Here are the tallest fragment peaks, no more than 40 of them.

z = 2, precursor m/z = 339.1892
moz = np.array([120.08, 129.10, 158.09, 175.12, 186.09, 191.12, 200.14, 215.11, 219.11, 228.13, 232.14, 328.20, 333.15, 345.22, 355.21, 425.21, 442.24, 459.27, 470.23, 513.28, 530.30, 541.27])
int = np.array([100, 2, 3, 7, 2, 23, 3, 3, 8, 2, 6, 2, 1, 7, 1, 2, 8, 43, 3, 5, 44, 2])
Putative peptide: FAGGGLR - 0.95
Mods: none; Chemical formula: C30H48N10O8; Monoisotopic mass: 676.3657 Da; Precursor mass error: -2.7 ppm; Matched intensity: 92%; Taxon: Homo sapiens; Precursor neutral mass: 676.364 Da; Residues the ladder does not order: G5-L6
Assignments:
  120.08 F immonium
  530.30 y6
  459.27 y5
  191.12 a2
  442.24 y5-NH3
  219.11 b2
  345.22 y3
  175.12 y1
  513.28 y6-NH3
  158.09 y1-NH3
  328.20 y3-NH3
  186.09 AGG internal
  228.13 GGL internal
  333.15 b4

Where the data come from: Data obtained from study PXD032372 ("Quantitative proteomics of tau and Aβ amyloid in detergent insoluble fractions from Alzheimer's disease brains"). Sample species: Homo sapiens. The digestion used trypsin. MS/MS on Orbitrap Eclipse, fragmentation by HCD.